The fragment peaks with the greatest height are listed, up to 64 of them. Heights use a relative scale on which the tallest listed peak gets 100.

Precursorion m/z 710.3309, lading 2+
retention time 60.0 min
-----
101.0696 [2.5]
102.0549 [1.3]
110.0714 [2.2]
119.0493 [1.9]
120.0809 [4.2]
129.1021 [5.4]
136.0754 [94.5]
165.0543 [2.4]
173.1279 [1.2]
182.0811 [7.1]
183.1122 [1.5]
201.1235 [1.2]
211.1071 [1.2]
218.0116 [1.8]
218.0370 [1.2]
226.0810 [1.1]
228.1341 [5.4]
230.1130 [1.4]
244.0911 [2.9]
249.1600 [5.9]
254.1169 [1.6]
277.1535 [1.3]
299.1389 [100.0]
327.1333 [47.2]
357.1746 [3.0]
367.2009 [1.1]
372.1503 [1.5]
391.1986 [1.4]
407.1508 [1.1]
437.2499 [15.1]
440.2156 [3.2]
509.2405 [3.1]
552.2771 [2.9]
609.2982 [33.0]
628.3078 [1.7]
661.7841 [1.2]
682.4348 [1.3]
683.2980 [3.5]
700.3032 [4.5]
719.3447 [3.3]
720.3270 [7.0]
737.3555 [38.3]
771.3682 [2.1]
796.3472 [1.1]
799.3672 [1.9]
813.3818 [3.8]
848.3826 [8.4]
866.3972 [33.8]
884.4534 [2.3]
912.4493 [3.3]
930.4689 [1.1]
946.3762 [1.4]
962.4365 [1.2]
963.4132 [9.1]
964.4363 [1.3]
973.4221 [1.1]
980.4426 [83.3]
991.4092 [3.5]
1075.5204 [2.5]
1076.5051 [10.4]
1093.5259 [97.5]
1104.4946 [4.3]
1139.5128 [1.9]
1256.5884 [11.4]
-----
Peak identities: y1 182.0811 | y3 437.2499 | y4 552.2771 | y5 609.2982 | y6 737.3555 | y7 866.3972 | y8 980.4426 | y9 1093.5259 | y10 1256.5884 | b2 327.1333 | b3 440.2156 | b5 683.2980 | b9 1139.5128 | y6-H2O 719.3447 | y6-NH3 720.3270 | y7-H2O 848.3826 | y8-H2O 962.4365 | y8-NH3 963.4132 | y9-H2O 1075.5204 | y9-NH3 1076.5051 | a2 299.1389 | NE-H2O internal 226.0810 | LN internal 228.1341 | NE internal 244.0911 | YL-CO internal 249.1600 | YL internal 277.1535 | LNE internal 357.1746 | NEQ internal 372.1503 | YLN internal 391.1986 | immonium Q 101.0696 | immonium E 102.0549 | immonium Y 136.0754
Leading candidate: YYLNEQGDRVY (very high, 99%)
PTMs: none | Elemental formula: C64H90N16O21 | Calculated mass: 1418.6466 Da | Precursor mass error: +0.4 ppm | Protein: H/ACA ribonucleoprotein complex subunit 3 (NOP10, Q9NPE3) | Species: Homo sapiens | Observed mass: 1418.647 Da | Residues the ladder does not order: none

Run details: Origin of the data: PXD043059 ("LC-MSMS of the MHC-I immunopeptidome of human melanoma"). Sample organism: Homo sapiens. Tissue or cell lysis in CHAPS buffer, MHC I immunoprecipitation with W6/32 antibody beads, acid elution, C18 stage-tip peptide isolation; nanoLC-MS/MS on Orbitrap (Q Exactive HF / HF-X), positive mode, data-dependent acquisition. Recorded for this sample: extract: MHC class I immunoprecipitated peptides. There was no protease digestion in this experiment.